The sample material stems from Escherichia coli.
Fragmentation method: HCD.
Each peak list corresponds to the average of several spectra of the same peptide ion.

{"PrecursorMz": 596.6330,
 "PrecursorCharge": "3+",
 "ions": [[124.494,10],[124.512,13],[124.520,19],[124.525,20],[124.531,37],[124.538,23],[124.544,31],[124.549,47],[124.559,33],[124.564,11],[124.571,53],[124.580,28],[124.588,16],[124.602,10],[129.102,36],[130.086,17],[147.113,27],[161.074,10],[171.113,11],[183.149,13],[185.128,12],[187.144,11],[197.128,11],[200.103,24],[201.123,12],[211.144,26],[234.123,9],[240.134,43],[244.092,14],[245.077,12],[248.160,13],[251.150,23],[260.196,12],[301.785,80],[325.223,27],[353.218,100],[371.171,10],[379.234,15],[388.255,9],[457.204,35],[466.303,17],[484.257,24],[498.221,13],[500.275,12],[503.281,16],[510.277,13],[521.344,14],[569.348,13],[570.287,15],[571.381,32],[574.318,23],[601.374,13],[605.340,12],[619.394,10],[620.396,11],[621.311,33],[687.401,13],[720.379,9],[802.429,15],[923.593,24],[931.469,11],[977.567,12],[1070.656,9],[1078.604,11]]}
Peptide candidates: {"(+57.02)-AAGAELVGMEDLADQIK": 0.80, "AAGAE(+57.02)LVGMEDLADQIK": 0.15}
The peaks do not settle the modification site.
From protein: Large ribosomal subunit protein uL1 (rplA, P0A7L0)
Ions assigned under the best match:
y1-H2O 129.102
y1-NH3 130.086
y1 147.113
b2 200.103
y2 260.196
y3 388.255
b5 457.204
y4 503.281
b6 570.287
y5 574.318
y6 687.401
y7 802.429
y8 931.469